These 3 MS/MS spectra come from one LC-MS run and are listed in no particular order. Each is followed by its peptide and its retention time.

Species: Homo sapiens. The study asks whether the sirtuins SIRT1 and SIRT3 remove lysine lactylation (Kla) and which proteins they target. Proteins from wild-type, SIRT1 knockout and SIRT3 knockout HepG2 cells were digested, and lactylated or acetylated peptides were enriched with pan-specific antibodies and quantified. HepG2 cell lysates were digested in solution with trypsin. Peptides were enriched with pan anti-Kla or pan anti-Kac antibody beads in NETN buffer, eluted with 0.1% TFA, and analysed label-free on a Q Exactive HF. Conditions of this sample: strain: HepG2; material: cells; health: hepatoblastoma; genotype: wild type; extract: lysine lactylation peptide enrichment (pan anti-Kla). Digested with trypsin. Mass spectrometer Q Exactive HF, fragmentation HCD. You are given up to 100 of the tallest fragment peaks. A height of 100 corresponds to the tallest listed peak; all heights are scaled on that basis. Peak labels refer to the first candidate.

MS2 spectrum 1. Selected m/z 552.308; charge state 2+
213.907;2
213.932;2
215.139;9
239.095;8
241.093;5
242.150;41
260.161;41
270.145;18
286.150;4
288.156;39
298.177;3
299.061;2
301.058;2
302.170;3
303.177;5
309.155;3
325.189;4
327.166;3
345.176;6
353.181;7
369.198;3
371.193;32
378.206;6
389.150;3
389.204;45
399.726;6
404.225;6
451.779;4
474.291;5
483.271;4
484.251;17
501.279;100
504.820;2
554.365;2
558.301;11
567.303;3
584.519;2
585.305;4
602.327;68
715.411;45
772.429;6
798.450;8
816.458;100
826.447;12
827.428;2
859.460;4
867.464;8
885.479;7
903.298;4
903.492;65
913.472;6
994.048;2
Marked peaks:
215.139: internal TL
260.161: a2
270.145: b2-H2O
286.150: y2-NH3
288.156: b2
302.170: b5²⁺
303.177: y2
309.155: internal PTQ-H2O
327.166: internal PTQ
371.193: b3-H2O
389.204: b3
399.726: y7-H2O²⁺
404.225: y3
483.271: y4-H2O
484.251: y4-NH3
501.279: y4
585.305: y5-NH3
602.327: y5
715.411: y6
798.450: y7-H2O
816.458: y7
885.479: y8-H2O
903.492: y8
Matches:
#1 K[Lactyl]STLTPTQR, probability 0.90
Eluted at 16.6 min

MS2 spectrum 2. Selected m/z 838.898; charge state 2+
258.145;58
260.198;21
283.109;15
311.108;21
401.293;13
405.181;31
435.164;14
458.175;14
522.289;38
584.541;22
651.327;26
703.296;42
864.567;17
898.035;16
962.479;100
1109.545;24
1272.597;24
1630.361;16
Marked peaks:
258.145: b2
260.198: y2
405.181: b3
458.175: internal M[Oxidation]YF
522.289: y4
651.327: y5
962.479: y8
1109.545: y9
1272.597: y10
Matches:
#1 GK[Lactyl]M[Oxidation]YFPDVEFDIK, probability 0.90
Eluted at 100.4 min

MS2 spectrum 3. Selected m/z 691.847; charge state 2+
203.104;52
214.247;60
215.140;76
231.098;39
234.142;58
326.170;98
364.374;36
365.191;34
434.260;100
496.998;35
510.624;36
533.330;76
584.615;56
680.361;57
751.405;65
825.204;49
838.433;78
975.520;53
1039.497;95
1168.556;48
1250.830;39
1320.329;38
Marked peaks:
203.104: internal TE-CO
215.140: b2
231.098: internal TE
234.142: y2
326.170: b3-H2O
434.260: y3
533.330: y4
680.361: y5
751.405: y6
838.433: y7
1039.497: y9
1168.556: y10
Matches:
#1 LTESNSAM[Oxidation]VK[Lactyl]SK, probability 0.90
Eluted at 13.0 min